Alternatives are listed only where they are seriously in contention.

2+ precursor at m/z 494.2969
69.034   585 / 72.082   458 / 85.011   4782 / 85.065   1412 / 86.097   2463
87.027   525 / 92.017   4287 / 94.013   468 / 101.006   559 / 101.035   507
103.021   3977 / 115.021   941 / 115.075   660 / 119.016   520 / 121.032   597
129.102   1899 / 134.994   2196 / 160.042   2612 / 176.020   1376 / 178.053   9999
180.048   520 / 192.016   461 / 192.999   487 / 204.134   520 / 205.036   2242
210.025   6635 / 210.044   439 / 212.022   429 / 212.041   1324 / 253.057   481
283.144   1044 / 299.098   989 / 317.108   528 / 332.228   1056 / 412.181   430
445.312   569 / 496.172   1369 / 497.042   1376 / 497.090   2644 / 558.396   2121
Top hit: [+43.0058]-GDTILIKGK [30%]; alternatively other [70%]
Neutral mass: 986.579 Da
Labelled peaks: y2 +GK (204.134) | y3 +K (332.228) | y4 +I (445.312) | y5 +L (558.396) | b1 +[+43.0058]-G (101.035) | b3 +DT (317.108) | y1-H2O (129.102) | b3-H2O (299.098) | b4-H2O (412.181) | imm(L/I) (86.097)

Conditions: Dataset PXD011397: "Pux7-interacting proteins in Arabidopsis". Taxonomy: Arabidopsis thaliana. Conditions of this sample: material: seedlings; medium: liquid GM medium; extract: GFP-Trap pull-down eluate. For digestion, trypsin was used. Recorded with HCD fragmentation (instrument: Q Exactive).